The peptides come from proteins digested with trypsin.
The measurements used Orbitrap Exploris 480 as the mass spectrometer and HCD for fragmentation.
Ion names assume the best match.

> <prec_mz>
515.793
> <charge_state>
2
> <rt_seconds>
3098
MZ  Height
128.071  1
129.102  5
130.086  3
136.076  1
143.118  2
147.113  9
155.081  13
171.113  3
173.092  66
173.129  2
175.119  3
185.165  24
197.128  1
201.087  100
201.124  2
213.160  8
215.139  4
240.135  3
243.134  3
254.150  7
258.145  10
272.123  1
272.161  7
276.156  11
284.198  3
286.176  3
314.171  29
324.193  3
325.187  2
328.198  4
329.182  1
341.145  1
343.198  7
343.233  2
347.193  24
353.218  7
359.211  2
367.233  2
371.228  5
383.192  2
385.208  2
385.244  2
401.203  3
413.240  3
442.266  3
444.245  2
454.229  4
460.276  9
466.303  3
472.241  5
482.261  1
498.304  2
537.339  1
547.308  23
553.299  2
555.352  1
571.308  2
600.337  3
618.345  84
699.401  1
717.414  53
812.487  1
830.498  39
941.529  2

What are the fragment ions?
147.11 -> y1 | 276.16 -> y2 | 347.19 -> y3 | 460.28 -> y4 | 547.31 -> y5 | 618.35 -> y6 | 717.41 -> y7 | 359.21 -> y7^2+ | 830.50 -> y8 | 201.09 -> b2 | 314.17 -> b3 | 413.24 -> b4 | 571.31 -> b6 | 129.10 -> y1-H2O | 130.09 -> y1-NH3 | 258.15 -> y2-H2O | 329.18 -> y3-H2O | 442.27 -> y4-H2O | 600.34 -> y6-H2O | 699.40 -> y7-H2O | 812.49 -> y8-H2O | 941.53 -> y9-H2O | 553.30 -> b6-H2O | 173.09 -> a2 | 286.18 -> a3 | 385.24 -> a4 | 143.12 -> int. VA-CO | 171.11 -> int. VA | 173.13 -> int. SI-CO | 185.17 -> int. LV-CO | 201.12 -> int. SI | 213.16 -> int. LV | 215.14 -> int. EL-CO | 243.13 -> int. EL | 254.15 -> int. ASI-H2O | 272.16 -> int. ASI | 284.20 -> int. LVA | 343.20 -> int. ASIA | 371.23 -> int. LVAS | 401.20 -> int. SIAE

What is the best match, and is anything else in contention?
AELVASIAEK
Match probability: 99%

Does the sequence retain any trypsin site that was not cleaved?
No.

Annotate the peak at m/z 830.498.
The ion y8 accounts for m/z 830.498: the last 8 residues (LVASIAEK), charge 1+.